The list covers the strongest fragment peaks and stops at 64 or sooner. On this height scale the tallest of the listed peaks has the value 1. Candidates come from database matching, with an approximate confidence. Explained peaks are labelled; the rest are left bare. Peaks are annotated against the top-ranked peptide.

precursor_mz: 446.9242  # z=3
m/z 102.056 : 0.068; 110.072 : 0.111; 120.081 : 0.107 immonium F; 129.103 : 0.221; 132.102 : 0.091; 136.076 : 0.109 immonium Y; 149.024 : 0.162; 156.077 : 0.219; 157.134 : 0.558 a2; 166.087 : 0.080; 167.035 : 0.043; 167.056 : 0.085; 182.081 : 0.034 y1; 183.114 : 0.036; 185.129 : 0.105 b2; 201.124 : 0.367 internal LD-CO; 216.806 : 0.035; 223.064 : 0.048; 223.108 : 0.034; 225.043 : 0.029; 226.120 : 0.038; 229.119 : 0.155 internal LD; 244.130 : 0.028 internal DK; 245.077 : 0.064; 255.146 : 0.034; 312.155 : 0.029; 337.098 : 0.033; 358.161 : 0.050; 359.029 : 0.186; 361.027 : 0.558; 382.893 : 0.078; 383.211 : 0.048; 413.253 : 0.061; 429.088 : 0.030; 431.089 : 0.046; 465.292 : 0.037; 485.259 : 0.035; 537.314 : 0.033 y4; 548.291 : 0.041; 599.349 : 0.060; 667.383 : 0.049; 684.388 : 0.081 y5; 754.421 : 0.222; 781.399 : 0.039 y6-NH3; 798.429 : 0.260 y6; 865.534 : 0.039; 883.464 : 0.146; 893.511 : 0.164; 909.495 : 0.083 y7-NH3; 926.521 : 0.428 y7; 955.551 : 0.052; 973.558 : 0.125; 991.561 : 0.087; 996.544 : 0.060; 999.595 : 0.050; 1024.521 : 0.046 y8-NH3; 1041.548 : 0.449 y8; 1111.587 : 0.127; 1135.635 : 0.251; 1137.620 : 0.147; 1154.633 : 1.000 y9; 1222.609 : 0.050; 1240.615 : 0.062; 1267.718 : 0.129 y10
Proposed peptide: AILDKNFRKAY [confident]
Modified residues: none
Molecular formula: C62H99N17O16
Backbone bonds with an ion: 8 of 10
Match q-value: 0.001
Observed mass: 1337.751 Da

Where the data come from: Origin (species): Homo sapiens. The peptides were not produced by a protease digestion step. The mass spectrometer was orbitrap.